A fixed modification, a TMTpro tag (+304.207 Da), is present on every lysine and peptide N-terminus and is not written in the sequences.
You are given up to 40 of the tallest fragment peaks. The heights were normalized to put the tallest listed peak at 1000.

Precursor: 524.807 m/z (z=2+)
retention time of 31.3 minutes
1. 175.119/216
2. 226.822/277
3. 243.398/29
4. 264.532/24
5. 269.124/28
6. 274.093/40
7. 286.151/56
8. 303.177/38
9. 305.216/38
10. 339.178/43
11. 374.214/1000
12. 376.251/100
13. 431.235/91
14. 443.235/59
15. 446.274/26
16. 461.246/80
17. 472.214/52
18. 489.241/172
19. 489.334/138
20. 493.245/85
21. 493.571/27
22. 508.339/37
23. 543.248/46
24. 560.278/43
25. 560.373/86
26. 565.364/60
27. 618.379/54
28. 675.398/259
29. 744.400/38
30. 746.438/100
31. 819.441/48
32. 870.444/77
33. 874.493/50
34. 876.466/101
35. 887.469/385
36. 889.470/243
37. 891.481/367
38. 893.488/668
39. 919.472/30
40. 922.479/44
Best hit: AIADAQR (0.55); or AIADQAR (0.20); or something unlisted (0.25)
These differ by one swap of neighbours.
Annotated peaks for the leading candidate: y1 (175.119) | y2-NH3 (286.151) | y2 (303.177) | tag ion (305.216) | y3 (374.214) | b1 (376.251) | y4-NH3 (472.214) | y4 (489.241) | b2 (489.334) | y5-NH3 (543.248) | y5 (560.278) | b3 (560.373) | b4 (675.398) | b5 (746.438) | b6 (874.493)

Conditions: This sample is of Bdellovibrio bacteriovorus HD100 origin. Experimental condition: strain: HD100 and K-12 MG1655; material: cell pellet; genotype: wild type; medium: Ca/HEPES buffer. Enzymatic digestion was performed using trypsin. Measured on Orbitrap Fusion Lumos.